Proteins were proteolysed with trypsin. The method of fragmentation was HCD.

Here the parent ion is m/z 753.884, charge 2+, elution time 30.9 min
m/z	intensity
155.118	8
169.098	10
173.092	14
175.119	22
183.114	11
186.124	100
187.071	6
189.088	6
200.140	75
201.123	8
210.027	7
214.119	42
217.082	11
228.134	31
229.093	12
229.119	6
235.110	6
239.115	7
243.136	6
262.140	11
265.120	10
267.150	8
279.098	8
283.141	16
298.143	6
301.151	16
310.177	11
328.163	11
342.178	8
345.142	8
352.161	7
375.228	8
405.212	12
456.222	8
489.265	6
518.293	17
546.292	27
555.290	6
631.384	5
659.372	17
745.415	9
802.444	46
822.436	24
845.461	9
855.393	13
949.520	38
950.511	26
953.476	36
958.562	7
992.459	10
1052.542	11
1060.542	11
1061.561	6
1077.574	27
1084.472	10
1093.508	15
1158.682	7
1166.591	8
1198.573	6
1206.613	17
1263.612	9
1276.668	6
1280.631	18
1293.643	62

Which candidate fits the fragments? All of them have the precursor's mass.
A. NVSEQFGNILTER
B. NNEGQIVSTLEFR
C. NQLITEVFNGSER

Selected: A, NVSEQFGNILTER. Matches (b and y ions) = 12 for A, 2 for B and 1 for C.

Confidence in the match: 99%
Matched peaks: 175.12 = y1; 186.12 = a2; 189.09 = internal-SE-CO; 200.14 = internal-NI-CO; 214.12 = b2; 217.08 = internal-SE; 228.13 = internal-NI; 283.14 = b3-H2O; 301.15 = b3; 345.14 = internal-SEQ; 405.21 = y3; 518.29 = y4; 631.38 = y5; 745.42 = y6; 802.44 = y7; 949.52 = y8; 1060.54 = y9-NH3; 1077.57 = y9; 1206.61 = y10; 1293.64 = y11